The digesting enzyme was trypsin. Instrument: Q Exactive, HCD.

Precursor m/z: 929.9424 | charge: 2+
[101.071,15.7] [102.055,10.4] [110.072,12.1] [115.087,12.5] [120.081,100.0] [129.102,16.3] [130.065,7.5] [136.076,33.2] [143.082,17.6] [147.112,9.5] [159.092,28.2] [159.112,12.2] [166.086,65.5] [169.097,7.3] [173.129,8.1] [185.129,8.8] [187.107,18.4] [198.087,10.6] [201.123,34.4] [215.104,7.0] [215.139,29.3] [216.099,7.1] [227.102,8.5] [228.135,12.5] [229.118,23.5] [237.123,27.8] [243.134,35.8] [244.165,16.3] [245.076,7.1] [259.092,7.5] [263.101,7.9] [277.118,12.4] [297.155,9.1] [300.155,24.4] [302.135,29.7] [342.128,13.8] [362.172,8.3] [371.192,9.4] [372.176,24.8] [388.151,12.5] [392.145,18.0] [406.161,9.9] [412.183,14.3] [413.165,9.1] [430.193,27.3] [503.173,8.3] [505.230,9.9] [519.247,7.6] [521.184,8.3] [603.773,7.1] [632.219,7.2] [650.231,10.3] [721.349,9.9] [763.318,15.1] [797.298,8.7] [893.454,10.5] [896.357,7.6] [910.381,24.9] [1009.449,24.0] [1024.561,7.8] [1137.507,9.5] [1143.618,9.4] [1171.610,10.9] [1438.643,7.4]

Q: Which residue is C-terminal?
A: F (phenylalanine).

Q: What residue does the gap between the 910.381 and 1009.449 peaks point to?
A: Difference 99.068, in line with valine (V) (residue mass 99.068).

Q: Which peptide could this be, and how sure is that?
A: IEEFEDFVQSVDIAAF
Est. probability: 0.99
Lower-ranked matches: n/a

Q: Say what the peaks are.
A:
166.086  y1
237.123  y2
243.134  b2
372.176  b3
519.247  b4
763.318  b6
910.381  b7
1009.449  b8
1137.507  b9
1438.643  b12
215.139  a2
300.155  int DIA
302.135  int SVD
362.172  int DFV
371.192  int DIAA
388.151  int EEF-H2O
392.145  int FED
406.161  int EEF
430.193  int QSVD
521.184  int EFED
101.071  Imm-Q
102.055  Imm-E
120.081  Imm-F